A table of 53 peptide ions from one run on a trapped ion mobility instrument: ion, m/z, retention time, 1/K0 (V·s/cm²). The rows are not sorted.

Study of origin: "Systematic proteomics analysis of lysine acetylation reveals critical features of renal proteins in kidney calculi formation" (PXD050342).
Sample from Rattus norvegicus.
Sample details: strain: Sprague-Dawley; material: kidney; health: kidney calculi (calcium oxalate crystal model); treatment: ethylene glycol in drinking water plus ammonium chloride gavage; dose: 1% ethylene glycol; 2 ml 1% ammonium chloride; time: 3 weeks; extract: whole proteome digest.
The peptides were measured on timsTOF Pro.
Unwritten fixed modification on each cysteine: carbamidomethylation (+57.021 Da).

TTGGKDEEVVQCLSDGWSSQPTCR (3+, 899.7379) RT 49.3 min; 1/K0 = 0.969
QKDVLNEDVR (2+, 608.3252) RT 13.3 min; 1/K0 = 0.957
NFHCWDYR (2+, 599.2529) RT 25.5 min; 1/K0 = 0.934
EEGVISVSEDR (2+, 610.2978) RT 23.7 min; 1/K0 = 0.922
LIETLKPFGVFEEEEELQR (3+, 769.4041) RT 75.7 min; 1/K0 = 0.946
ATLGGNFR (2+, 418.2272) RT 19.2 min; 1/K0 = 0.808
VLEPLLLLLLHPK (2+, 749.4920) RT 83.4 min; 1/K0 = 1.096
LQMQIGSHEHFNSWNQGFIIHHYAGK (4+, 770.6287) RT 50.0 min; 1/K0 = 0.997
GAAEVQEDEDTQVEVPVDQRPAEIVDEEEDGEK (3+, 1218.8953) RT 50.8 min; 1/K0 = 1.159
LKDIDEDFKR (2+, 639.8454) RT 17.3 min; 1/K0 = 0.979
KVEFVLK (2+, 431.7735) RT 27.8 min; 1/K0 = 0.788
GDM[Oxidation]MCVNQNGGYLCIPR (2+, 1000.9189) RT 59.8 min; 1/K0 = 1.174
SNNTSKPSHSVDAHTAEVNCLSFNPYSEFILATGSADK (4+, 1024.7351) RT 71.0 min; 1/K0 = 0.966
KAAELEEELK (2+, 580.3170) RT 17.7 min; 1/K0 = 0.935
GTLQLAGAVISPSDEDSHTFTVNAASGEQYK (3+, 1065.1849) RT 63.3 min; 1/K0 = 1.214
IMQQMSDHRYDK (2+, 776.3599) RT 9.4 min; 1/K0 = 1.081
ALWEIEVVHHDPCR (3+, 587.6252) RT 46.6 min; 1/K0 = 0.859
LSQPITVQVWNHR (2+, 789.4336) RT 46.2 min; 1/K0 = 1.113
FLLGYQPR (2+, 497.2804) RT 48.3 min; 1/K0 = 0.869
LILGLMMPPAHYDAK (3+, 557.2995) RT 70.9 min; 1/K0 = 0.894
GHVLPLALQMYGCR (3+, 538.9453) RT 59.0 min; 1/K0 = 0.831
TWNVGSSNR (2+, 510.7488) RT 15.5 min; 1/K0 = 0.847
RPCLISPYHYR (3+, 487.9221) RT 24.5 min; 1/K0 = 0.792
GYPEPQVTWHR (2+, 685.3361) RT 33.2 min; 1/K0 = 1.002
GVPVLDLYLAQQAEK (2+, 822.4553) RT 82.6 min; 1/K0 = 1.147
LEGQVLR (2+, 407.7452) RT 16.4 min; 1/K0 = 0.787
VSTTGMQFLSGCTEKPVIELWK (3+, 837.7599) RT 77.3 min; 1/K0 = 1.019
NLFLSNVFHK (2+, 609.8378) RT 59.0 min; 1/K0 = 0.963
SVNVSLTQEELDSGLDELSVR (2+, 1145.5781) RT 76.9 min; 1/K0 = 1.275
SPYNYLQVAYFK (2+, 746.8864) RT 68.5 min; 1/K0 = 1.067
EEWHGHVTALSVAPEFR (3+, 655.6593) RT 47.6 min; 1/K0 = 0.857
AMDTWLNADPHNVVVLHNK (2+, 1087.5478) RT 53.6 min; 1/K0 = 1.269
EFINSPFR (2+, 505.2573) RT 47.1 min; 1/K0 = 0.838
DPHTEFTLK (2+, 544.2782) RT 25.8 min; 1/K0 = 0.900
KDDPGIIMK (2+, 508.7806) RT 17.9 min; 1/K0 = 0.861
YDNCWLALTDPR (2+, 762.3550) RT 65.8 min; 1/K0 = 1.056
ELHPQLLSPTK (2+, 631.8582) RT 30.5 min; 1/K0 = 0.992
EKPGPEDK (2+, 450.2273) RT 5.1 min; 1/K0 = 0.789
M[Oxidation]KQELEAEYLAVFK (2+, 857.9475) RT 60.7 min; 1/K0 = 1.169
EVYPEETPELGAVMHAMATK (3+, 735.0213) RT 70.3 min; 1/K0 = 1.001
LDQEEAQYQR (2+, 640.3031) RT 10.8 min; 1/K0 = 0.956
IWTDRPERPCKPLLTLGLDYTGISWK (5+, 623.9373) RT 73.7 min; 1/K0 = 0.935
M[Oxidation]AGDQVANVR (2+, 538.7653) RT 10.4 min; 1/K0 = 0.864
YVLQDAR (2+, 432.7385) RT 16.8 min; 1/K0 = 0.802
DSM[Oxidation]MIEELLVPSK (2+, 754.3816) RT 77.8 min; 1/K0 = 1.053
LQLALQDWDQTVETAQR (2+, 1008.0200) RT 71.8 min; 1/K0 = 1.194
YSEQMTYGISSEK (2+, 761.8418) RT 29.1 min; 1/K0 = 1.059
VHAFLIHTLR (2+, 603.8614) RT 33.0 min; 1/K0 = 0.990
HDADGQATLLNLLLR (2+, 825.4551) RT 79.7 min; 1/K0 = 1.133
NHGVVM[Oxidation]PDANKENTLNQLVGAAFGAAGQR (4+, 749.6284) RT 67.9 min; 1/K0 = 1.046
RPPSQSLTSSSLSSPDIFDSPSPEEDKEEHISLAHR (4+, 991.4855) RT 48.6 min; 1/K0 = 1.133
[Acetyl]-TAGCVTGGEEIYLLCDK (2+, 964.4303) RT 56.8 min; 1/K0 = 1.161
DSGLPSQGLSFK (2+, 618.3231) RT 45.8 min; 1/K0 = 0.944